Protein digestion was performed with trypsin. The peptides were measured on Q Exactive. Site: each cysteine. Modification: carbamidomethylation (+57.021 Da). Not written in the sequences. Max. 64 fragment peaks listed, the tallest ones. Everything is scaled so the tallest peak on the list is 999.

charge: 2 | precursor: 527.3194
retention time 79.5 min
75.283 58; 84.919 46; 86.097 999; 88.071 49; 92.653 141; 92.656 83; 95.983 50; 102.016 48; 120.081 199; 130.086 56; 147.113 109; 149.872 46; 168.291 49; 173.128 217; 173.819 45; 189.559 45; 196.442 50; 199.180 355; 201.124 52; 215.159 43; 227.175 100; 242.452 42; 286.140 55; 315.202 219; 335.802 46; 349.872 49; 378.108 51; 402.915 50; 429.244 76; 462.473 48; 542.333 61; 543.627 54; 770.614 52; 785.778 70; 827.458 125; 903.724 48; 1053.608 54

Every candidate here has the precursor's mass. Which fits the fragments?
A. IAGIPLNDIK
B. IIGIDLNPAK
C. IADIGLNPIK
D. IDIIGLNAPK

B: IIGIDLNPAK.

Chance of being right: 99%
Matched peaks: 86.097 [Imm-L/I], 199.180 [a2], 315.202 [y3], 827.458 [y8], 147.113 [y1], 227.175 [b2], 429.244 [y4], 542.333 [y5], 130.086 [y1-NH3], 286.140 [int(GID)], 201.124 [y2-NH3]